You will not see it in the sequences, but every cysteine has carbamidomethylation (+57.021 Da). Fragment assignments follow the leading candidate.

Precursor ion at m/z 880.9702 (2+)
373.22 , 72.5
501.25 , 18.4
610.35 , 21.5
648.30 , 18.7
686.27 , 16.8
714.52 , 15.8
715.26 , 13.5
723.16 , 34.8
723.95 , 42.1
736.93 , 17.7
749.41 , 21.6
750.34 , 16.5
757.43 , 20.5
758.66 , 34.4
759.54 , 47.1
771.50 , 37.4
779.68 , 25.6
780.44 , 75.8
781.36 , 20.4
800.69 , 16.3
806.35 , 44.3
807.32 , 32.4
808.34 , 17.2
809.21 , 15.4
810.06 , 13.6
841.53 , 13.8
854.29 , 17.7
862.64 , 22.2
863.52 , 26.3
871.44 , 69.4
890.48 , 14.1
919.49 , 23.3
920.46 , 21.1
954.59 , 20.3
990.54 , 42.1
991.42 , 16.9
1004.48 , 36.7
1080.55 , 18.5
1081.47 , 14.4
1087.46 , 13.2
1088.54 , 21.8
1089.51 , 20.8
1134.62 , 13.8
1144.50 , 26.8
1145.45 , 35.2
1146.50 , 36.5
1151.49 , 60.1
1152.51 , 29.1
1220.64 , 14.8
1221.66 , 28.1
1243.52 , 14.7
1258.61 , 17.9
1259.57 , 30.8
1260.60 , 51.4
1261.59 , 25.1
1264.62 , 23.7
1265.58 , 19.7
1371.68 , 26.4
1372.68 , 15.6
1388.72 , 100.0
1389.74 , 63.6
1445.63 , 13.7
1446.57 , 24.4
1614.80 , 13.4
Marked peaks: 373.22 y3, 501.25 y4, 610.35 b6, 648.30 y5, 757.43 b7, 871.44 b8, 890.48 y7, 1004.48 y8, 1151.49 y9, 1152.51 y9 M+1, 1260.60 b11, 1261.59 b11 M+1, 1264.62 y10, 1265.58 y10 M+1, 1371.68 b12-NH3, 1372.68 b12-NH3 M+1, 1388.72 b12, 1389.74 b12 M+1, 1614.80 b14
Best match: GVVQLIFNNQFQPEK, probability 99%
PTMs: none
Chemical formula: C81H125N21O23
Calculated mass: 1759.9257 Da
Precursor error: +0.1 ppm
Matched intensity: 39%
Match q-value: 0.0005
Organism: Ceratopteris richardii

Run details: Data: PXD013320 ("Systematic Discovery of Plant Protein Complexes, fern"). Sample species: Ceratopteris richardii. Conditions of this sample: run type: fraction series; material: frond extract; extract: native extract, size exclusion chromatography. The sample was digested using trypsin. The peptides were measured on Orbitrap Fusion. Fragment tolerance: 0.5 m/z.